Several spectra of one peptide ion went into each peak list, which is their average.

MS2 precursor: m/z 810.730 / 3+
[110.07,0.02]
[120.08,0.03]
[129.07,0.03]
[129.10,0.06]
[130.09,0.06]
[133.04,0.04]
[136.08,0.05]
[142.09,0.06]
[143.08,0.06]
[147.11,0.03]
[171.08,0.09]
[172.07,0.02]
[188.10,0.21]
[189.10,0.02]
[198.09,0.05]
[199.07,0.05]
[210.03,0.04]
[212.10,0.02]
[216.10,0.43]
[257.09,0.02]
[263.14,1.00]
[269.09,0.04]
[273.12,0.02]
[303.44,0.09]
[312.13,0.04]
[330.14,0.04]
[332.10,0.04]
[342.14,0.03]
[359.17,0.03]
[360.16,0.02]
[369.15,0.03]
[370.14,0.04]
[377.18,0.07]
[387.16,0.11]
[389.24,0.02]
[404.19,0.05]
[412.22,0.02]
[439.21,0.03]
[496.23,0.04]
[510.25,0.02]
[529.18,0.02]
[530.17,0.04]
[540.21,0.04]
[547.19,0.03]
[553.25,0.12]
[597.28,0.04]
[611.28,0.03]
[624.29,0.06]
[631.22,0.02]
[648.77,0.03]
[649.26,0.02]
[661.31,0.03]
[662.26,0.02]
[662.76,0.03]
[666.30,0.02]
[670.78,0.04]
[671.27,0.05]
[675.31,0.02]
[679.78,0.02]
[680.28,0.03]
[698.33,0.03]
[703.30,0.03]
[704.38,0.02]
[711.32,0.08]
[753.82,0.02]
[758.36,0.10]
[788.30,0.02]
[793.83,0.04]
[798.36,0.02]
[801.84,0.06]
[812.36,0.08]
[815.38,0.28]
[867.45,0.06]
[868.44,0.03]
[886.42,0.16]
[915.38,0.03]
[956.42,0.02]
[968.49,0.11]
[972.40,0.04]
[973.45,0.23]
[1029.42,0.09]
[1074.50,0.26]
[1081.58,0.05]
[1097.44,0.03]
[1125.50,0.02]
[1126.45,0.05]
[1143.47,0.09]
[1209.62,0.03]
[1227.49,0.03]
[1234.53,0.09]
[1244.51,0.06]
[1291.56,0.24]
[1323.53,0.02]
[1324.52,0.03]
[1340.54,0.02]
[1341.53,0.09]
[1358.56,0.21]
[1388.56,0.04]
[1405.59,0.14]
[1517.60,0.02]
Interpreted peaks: 129.10 -> y1-H2O, 130.09 -> y1-NH3, 136.08 -> immonium Y, 147.11 -> y1, 389.24 -> y3, 412.22 -> b4, 611.28 -> b11(2+), 666.30 -> b12-H2O(2+), 675.31 -> b12(2+), 704.38 -> y6, 867.45 -> y7, 868.44 -> y7 iso1, 968.49 -> y8, 1074.50 -> b10-H2O, 1081.58 -> y9, 1209.62 -> y10
Ranked matches:
1. PAKDPTATM(ox)YEQLTYSEVLEK | good
Molecular formula: C107H168N24O38S
Monoisotopic mass: 2429.1672 Da
Bonds covered: 8 of 20
Source protein: Uridylate kinase (pyrH, P0A7E9)
Taxon: Escherichia coli

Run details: Organism of origin: Escherichia coli. Fragmentation | HCD.